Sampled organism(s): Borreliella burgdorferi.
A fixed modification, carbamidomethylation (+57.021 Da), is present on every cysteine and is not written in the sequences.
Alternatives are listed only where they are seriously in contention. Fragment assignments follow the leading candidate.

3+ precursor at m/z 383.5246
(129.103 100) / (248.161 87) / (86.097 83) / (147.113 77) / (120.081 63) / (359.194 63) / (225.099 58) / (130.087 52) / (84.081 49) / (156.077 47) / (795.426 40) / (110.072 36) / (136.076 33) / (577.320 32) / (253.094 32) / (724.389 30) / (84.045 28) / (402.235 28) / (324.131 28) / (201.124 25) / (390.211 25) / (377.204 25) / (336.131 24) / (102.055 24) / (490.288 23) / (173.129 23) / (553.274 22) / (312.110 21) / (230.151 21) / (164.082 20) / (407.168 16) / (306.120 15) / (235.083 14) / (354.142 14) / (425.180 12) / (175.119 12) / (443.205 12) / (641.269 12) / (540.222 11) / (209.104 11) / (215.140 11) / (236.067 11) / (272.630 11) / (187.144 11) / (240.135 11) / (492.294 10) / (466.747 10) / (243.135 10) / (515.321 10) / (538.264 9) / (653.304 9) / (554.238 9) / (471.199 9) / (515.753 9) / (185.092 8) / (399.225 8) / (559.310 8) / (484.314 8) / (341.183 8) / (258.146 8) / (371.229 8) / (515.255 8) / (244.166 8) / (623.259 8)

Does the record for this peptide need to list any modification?
Yes. Mods: deamidation on N2.

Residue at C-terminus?
The residue is lysine (K).

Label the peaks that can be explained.
  147.11 y1+ +K
  248.16 y2+ +T
  377.20 y3+ +E
  490.29 y4+ +L
  577.32 y5+ +S
  724.39 y6+ +F
  795.43 y7+ +A
  466.75 y8++ +H
  354.14 b3+ +TN(deam)H
  425.18 b4+ +A
  129.10 y1-H2O+
  130.09 y1-NH3+
  230.15 y2-H2O+
  359.19 y3-H2O+
  559.31 y5-H2O+
  515.26 y9-H2O++
  515.75 y9-NH3++
  336.13 b3-H2O+
  407.17 b4-H2O+
  554.24 b5-H2O+
  641.27 b6-H2O+
  173.13 SL-CO internal
  201.12 SL internal
  209.10 HA internal
  215.14 LE-CO internal
  225.10 N(deam)H-CO internal
  243.14 LE internal
  253.09 N(deam)H internal
  324.13 N(deam)HA internal
  443.21 HAFS internal
  471.20 N(deam)HAF internal
  84.05 Imm-E-H2O
  84.08 Imm-K-NH3
  86.10 Imm-L/I
  102.06 Imm-E
  110.07 Imm-H
  120.08 Imm-F

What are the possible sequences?
TN(deam)HAFSLETK 99%

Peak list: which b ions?
b3 and b4.

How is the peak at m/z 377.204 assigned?
Peak m/z 377.204 -> y3+: the last 3 residues (ETK), charge 1+.